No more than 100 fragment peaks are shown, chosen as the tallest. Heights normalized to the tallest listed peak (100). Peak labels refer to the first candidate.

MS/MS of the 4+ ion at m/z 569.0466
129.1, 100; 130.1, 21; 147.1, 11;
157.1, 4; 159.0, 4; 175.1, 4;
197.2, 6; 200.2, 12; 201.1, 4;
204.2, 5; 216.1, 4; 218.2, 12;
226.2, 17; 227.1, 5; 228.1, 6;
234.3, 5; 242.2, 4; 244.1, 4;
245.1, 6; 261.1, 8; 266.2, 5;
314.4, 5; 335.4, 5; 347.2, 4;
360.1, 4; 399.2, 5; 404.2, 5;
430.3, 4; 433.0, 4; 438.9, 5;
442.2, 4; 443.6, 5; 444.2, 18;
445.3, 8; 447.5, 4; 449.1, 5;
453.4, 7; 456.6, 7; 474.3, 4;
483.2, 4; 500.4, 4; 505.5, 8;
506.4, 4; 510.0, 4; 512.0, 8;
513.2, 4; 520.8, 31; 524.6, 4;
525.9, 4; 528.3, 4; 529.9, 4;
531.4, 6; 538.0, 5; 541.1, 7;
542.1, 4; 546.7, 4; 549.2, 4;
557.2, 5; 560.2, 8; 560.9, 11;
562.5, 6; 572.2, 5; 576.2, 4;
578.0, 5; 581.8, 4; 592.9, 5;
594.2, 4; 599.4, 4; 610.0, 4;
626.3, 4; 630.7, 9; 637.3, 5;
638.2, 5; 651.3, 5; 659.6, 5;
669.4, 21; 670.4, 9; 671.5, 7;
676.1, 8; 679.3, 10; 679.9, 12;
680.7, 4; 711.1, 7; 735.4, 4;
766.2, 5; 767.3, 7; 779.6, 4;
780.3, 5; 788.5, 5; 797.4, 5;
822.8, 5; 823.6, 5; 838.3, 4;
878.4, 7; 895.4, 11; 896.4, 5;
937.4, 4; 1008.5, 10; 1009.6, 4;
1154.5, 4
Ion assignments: 147.1 -> y1 | 218.2 -> y2 | 347.2 -> y3 | 444.2 -> y4 | 669.4 -> y6 | 797.4 -> y7 | 200.2 -> b2 | 129.1 -> y1-H2O | 1008.5 -> y9-NH3 | 895.4 -> a8 | 630.7 -> y16+++ or y17-H3PO4+++ | 670.4 -> y6 isotope | 1009.6 -> y9-NH3 isotope
Potential peptides: {"AKSPM(ox)PKS(ph)PVEEVKPKPEAK": "fairly high", "AKS(ph)PM(ox)PKSPVEEVKPKPEAK": "very low"}
PTMs: oxidation on M5 and phosphorylation on S8
Theoretical neutral mass: 2272.1538 Da
Matched intensity: 31%
Organism: Mus musculus
Residues whose order the peaks leave open: A1-K2, S3-V13, P15-K16

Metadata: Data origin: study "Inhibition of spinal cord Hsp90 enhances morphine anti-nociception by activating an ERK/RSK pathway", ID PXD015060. The sample comes from Mus musculus. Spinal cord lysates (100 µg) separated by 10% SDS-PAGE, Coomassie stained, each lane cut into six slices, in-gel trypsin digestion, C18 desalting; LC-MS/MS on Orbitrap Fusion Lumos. Sample details: material: spinal cord lysate; extract: SDS-PAGE gel slice, in-gel trypsin digest. The mass spectrometer was Orbitrap Fusion Lumos. Fragments were measured at unit resolution, so match them within 0.5 m/z.